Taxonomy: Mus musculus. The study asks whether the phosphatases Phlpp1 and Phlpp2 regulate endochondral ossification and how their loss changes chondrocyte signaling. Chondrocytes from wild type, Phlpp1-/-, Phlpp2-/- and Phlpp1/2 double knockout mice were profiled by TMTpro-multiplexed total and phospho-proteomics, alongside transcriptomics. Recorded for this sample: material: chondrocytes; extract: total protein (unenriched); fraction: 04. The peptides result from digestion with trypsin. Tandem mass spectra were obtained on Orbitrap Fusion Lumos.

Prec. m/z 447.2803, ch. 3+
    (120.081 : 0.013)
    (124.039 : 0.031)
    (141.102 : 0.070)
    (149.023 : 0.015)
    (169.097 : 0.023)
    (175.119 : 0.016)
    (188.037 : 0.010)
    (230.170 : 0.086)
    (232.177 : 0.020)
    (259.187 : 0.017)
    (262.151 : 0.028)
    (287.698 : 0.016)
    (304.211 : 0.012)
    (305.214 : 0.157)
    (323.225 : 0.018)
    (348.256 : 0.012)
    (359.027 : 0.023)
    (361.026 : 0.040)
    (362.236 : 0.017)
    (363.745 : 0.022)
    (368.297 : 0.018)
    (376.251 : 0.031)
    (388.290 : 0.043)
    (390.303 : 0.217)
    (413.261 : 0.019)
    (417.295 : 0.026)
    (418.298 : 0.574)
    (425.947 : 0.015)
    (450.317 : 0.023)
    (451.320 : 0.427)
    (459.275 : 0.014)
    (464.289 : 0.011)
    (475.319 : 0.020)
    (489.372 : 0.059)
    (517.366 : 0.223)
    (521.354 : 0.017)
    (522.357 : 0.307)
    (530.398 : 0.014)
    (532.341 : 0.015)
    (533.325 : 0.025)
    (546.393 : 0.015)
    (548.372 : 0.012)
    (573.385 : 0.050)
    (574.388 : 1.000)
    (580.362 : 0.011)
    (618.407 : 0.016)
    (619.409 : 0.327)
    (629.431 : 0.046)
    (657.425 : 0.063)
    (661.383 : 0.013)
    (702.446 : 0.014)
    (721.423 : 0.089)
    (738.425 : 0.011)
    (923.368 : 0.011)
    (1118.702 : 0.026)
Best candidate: [+304.2071]-LVGM[+15.9949]PAK[+304.2071]
Estimated confidence: 0.99
Other candidates: nothing close
Mods: a TMTpro tag on the N-terminus, oxidation on M4 and a TMTpro tag on K7
Precursor error: +0.0 ppm
Intensity explained: 80%
Bond coverage: 6 of 6
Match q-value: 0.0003
Protein: Stress-70 protein, mitochondrial (Hspa9, P38647)
Position in protein: 100-106
Taxon: Mus musculus
Neutral mass: 1338.819 Da
Residues the ladder does not order: none
Peak assignments: 451.320 is y1, 522.357 is y2, 619.409 is y3, 418.298 is b1, 517.366 is b2, 574.388 is b3, 721.423 is b4, 702.446 is y4-CH4SO, 657.425 is b4-CH4SO, 390.303 is a1, 489.372 is a2, 546.393 is a3, 425.947 is precursor-CH4SO 3+, 141.102 is int PA-CO, 169.097 is int PA, 305.214 is whole tag